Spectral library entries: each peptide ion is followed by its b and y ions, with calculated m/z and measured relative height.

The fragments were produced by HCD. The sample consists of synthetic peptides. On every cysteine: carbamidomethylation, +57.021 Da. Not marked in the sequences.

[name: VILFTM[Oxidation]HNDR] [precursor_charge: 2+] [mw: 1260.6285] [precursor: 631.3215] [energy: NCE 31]
| mass/charge | Relative | Annotation |
| --- | --- | --- |
| 175.119 | 0.20 | y1 |
| 213.160 | 1.00 | b2 |
| 290.146 | 0.03 | y2 |
| 326.244 | 0.27 | b3 |
| 344.645 | 0.02 | y5^2+ |
| 395.169 | 0.19 | y6^2+ |
| 404.189 | 0.12 | y3 |
| 468.703 | 0.38 | y7^2+ |
| 473.312 | 0.03 | b4 |
| 525.245 | 0.77 | y8^2+ |
| 541.248 | 0.29 | y4 |
| 581.787 | 0.21 | y9^2+ |
| 688.283 | 0.15 | y5 |
| 789.331 | 0.52 | y6 |
| 936.399 | 0.56 | y7 |
| 1049.483 | 0.61 | y8 |
| 1087.524 | 0.02 | b9 |
| 1162.567 | 0.03 | y9 |
//

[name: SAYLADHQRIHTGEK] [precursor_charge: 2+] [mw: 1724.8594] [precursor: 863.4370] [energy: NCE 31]
| mass/charge | Relative | Annotation |
| --- | --- | --- |
| 147.113 | 0.30 | y1 |
| 322.140 | 1.00 | b3 |
| 333.177 | 0.26 | y3 |
| 434.225 | 0.71 | y4 |
| 435.224 | 0.33 | b4 |
| 506.261 | 0.14 | b5 |
| 553.297 | 0.75 | y9^2+ |
| 571.283 | 0.51 | y5 |
| 621.288 | 0.13 | b6 |
| 646.329 | 0.26 | y11^2+ |
| 646.828 | 0.53 | b11^2+ |
| 684.367 | 0.16 | y6 |
| 697.352 | 0.18 | b12^2+ |
| 702.871 | 0.22 | y12^2+ |
| 725.863 | 0.12 | b13^2+ |
| 758.347 | 0.21 | b7 |
| 784.402 | 0.33 | y13^2+ |
| 790.384 | 0.98 | b14^2+ |
| 840.469 | 0.27 | y7 |
| 886.405 | 0.16 | b8 |
| 968.527 | 0.31 | y8 |
| 1105.586 | 0.55 | y9 |
| 1155.591 | 0.32 | b10 |
| 1220.613 | 0.31 | y10 |
| 1291.650 | 0.29 | y11 |
| 1292.649 | 0.64 | b11 |
//

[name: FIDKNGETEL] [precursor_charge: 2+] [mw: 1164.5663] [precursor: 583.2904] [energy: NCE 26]
| mass/charge | Relative | Annotation |
| --- | --- | --- |
| 132.102 | 0.20 | y1 |
| 261.160 | 0.27 | b2 |
| 362.192 | 0.07 | y3 |
| 453.214 | 0.10 | y8^2+ |
| 453.222 | 0.10 | b8^2+ |
| 790.394 | 0.08 | y7 |
| 804.389 | 0.18 | b7 |
| 905.421 | 1.00 | y8 |
| 905.436 | 1.00 | b8 |
| 1018.505 | 0.10 | y9 |
| 1034.479 | 0.24 | b9 |
//

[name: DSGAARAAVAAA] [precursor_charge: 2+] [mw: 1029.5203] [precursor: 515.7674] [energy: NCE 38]
| mass/charge | Relative | Annotation |
| --- | --- | --- |
| 161.092 | 1.00 | y2 |
| 203.066 | 0.21 | b2 |
| 232.129 | 0.11 | y3 |
| 260.088 | 0.08 | b3 |
| 279.635 | 0.01 | b6^2+ |
| 315.154 | 0.09 | b7^2+ |
| 331.125 | 0.07 | b4 |
| 331.198 | 0.01 | y4 |
| 350.672 | 0.25 | b8^2+ |
| 400.206 | 0.07 | b9^2+ |
| 402.162 | 0.03 | b5 |
| 414.738 | 0.01 | y10^2+ |
| 435.725 | 0.02 | b10^2+ |
| 558.263 | 0.12 | b6 |
| 700.337 | 0.80 | b8 |
| 799.406 | 0.96 | b9 |
| 828.469 | 0.22 | y10 |
| 870.443 | 0.94 | b10 |
| 941.480 | 0.08 | b11 |
//

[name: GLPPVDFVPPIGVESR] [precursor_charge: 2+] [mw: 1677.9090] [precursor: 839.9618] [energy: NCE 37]
| mass/charge | Relative | Annotation |
| --- | --- | --- |
| 171.113 | 0.01 | b2 |
| 175.119 | 0.03 | y1 |
| 262.151 | 0.10 | y2 |
| 268.166 | 0.02 | b3 |
| 365.218 | 0.02 | b4 |
| 391.194 | 0.02 | y3 |
| 427.740 | 0.05 | y8^2+ |
| 464.287 | 0.03 | b5 |
| 477.274 | 0.01 | y9^2+ |
| 490.262 | 0.01 | y4 |
| 547.283 | 0.03 | y5 |
| 579.314 | 0.01 | b6 |
| 660.367 | 0.01 | y6 |
| 706.383 | 0.01 | y13^2+ |
| 726.382 | 0.01 | b7 |
| 754.909 | 0.21 | y14^2+ |
| 757.420 | 0.07 | y7 |
| 825.451 | 0.01 | b8 |
| 854.473 | 1.00 | y8 |
| 953.541 | 0.12 | y9 |
| 1019.556 | 0.01 | b10 |
| 1100.610 | 0.17 | y10 |
| 1215.637 | 0.12 | y11 |
| 1314.705 | 0.05 | y12 |
| 1411.758 | 0.12 | y13 |
| 1508.811 | 0.01 | y14 |
//

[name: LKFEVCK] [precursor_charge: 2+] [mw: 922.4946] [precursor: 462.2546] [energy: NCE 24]
| mass/charge | Relative | Annotation |
| --- | --- | --- |
| 147.113 | 0.03 | y1 |
| 242.186 | 0.21 | b2 |
| 268.131 | 0.01 | y4^2+ |
| 307.143 | 0.08 | y2 |
| 341.665 | 0.01 | y5^2+ |
| 389.202 | 0.01 | b6^2+ |
| 389.255 | 0.04 | b3 |
| 405.713 | 0.33 | y6^2+ |
| 406.212 | 0.21 | y3 |
| 518.297 | 0.01 | b4 |
| 535.254 | 0.09 | y4 |
| 617.366 | 0.01 | b5 |
| 682.323 | 1.00 | y5 |
| 777.396 | 0.02 | b6 |
| 810.418 | 0.07 | y6 |
//

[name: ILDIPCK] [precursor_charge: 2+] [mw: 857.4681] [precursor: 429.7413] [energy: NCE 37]
| mass/charge | Relative | Annotation |
| --- | --- | --- |
| 147.113 | 0.04 | y1 |
| 227.175 | 0.05 | b2 |
| 307.143 | 0.33 | y2 |
| 342.202 | 0.05 | b3 |
| 404.196 | 1.00 | y3 |
| 517.280 | 0.09 | y4 |
| 632.307 | 0.05 | y5 |
| 745.391 | 0.03 | y6 |
//

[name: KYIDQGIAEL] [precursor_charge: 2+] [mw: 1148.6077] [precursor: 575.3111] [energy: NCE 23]
| mass/charge | Relative | Annotation |
| --- | --- | --- |
| 132.102 | 0.43 | y1 |
| 261.145 | 0.21 | y2 |
| 292.166 | 0.02 | b2 |
| 332.182 | 0.22 | y3 |
| 353.182 | 0.03 | b6^2+ |
| 405.250 | 0.17 | b3 |
| 409.724 | 0.10 | b7^2+ |
| 445.243 | 0.20 | b8^2+ |
| 502.287 | 0.04 | y5 |
| 509.764 | 0.21 | b9^2+ |
| 520.277 | 0.09 | b4 |
| 630.346 | 0.04 | y6 |
| 648.335 | 0.08 | b5 |
| 705.357 | 0.20 | b6 |
| 745.373 | 0.07 | y7 |
| 818.441 | 0.91 | b7 |
| 858.457 | 0.01 | y8 |
| 889.478 | 1.00 | b8 |
| 1018.520 | 0.85 | b9 |
//

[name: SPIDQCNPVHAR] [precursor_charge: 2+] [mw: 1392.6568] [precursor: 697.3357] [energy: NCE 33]
| mass/charge | Relative | Annotation |
| --- | --- | --- |
| 175.119 | 0.33 | y1 |
| 185.092 | 0.69 | b2 |
| 246.156 | 0.42 | y2 |
| 298.176 | 0.20 | b3 |
| 383.215 | 0.53 | y3 |
| 413.203 | 0.34 | b4 |
| 427.208 | 0.06 | y7^2+ |
| 482.283 | 0.07 | y4 |
| 491.238 | 0.09 | y8^2+ |
| 541.262 | 0.16 | b5 |
| 548.751 | 0.15 | y9^2+ |
| 579.336 | 0.90 | y5 |
| 605.293 | 0.09 | y10^2+ |
| 610.280 | 0.03 | b11^2+ |
| 653.820 | 0.41 | y11^2+ |
| 693.379 | 0.45 | y6 |
| 815.335 | 0.09 | b7 |
| 853.410 | 0.59 | y7 |
| 981.468 | 0.49 | y8 |
| 1011.456 | 0.05 | b9 |
| 1096.495 | 1.00 | y9 |
| 1148.515 | 0.07 | b10 |
| 1209.579 | 0.33 | y10 |
| 1219.552 | 0.08 | b11 |
//

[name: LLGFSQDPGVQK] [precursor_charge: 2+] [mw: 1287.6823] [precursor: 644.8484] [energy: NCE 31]
| mass/charge | Relative | Annotation |
| --- | --- | --- |
| 147.113 | 0.28 | y1 |
| 227.175 | 0.44 | b2 |
| 275.171 | 0.11 | y2 |
| 284.197 | 0.22 | b3 |
| 429.719 | 0.03 | y8^2+ |
| 431.261 | 0.05 | y4 |
| 431.265 | 0.05 | b4 |
| 503.254 | 0.03 | y9^2+ |
| 518.297 | 0.02 | b5 |
| 528.314 | 1.00 | y5 |
| 531.764 | 0.03 | y10^2+ |
| 588.306 | 0.09 | y11^2+ |
| 643.341 | 0.11 | y6 |
| 761.383 | 0.08 | b7 |
| 771.400 | 0.10 | y7 |
| 858.432 | 0.35 | y8 |
| 858.436 | 0.35 | b8 |
| 915.457 | 0.06 | b9 |
| 1005.500 | 0.08 | y9 |
| 1062.521 | 0.54 | y10 |
| 1175.605 | 0.04 | y11 |
//

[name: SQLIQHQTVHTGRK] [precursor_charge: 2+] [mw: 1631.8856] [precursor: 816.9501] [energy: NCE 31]
| mass/charge | Relative | Annotation |
| --- | --- | --- |
| 216.098 | 0.62 | b2 |
| 329.182 | 1.00 | b3 |
| 360.235 | 0.10 | y3 |
| 442.266 | 0.22 | b4 |
| 461.283 | 0.19 | y4 |
| 532.291 | 0.22 | y9^2+ |
| 596.321 | 0.13 | y10^2+ |
| 598.342 | 0.40 | y5 |
| 652.863 | 0.24 | y11^2+ |
| 697.410 | 0.10 | y6 |
| 707.383 | 0.18 | b6 |
| 709.405 | 0.33 | y12^2+ |
| 743.897 | 0.27 | b13^2+ |
| 798.458 | 0.34 | y7 |
| 835.442 | 0.19 | b7 |
| 926.517 | 0.51 | y8 |
| 936.490 | 0.20 | b8 |
| 1035.558 | 0.12 | b9 |
| 1063.576 | 0.74 | y9 |
| 1191.634 | 0.55 | y10 |
| 1304.718 | 0.15 | y11 |
//